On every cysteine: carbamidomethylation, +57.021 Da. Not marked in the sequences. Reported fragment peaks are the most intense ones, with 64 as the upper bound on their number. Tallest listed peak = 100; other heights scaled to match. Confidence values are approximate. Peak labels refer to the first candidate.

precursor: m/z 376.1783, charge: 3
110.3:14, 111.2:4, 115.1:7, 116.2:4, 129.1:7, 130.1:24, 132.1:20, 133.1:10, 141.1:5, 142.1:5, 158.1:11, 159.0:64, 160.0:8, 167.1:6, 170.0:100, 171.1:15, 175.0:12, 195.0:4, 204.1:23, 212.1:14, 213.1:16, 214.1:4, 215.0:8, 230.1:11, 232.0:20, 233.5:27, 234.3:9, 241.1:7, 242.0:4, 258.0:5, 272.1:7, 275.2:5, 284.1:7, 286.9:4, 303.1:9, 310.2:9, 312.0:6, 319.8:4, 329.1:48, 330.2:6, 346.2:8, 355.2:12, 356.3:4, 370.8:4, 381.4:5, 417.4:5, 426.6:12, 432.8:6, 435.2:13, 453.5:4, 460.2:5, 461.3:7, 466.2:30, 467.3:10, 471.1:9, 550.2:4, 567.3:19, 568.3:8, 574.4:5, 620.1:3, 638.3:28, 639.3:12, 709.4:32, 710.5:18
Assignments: 175.0: y1 +R; 272.1: y2 +P; 329.1: y3 +G; 466.2: y4 +H; 567.3: y5 +T; 284.1: y5++; 638.3: y6 +A; 319.8: y6++; 709.4: y7 +A; 355.2: y7++; 435.2: y8++ +C; 258.0: b2 +WA; 158.1: y1-NH3; 346.2: y7-H2O++; 230.1: a2; 471.1: b4-H2O or y9++; 159.0: W immonium; 467.3: y4 13C; 568.3: y5 13C; 639.3: y6 13C; 710.5: y7 13C
Call: WACAATHGPR (99%)
Formula: C48H71N17O13S
Error: -0.6 ppm
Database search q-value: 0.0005
Neutral mass: 1125.513 Da

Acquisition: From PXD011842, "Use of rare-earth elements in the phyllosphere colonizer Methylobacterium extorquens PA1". The biological material was derived from Methylorubrum extorquens PA1. The sample: strain: PA1; material: bacterial cells. Digested with trypsin. Acquisition: HCD on Orbitrap Fusion. Fragments were measured at unit resolution, so match them within 0.5 m/z.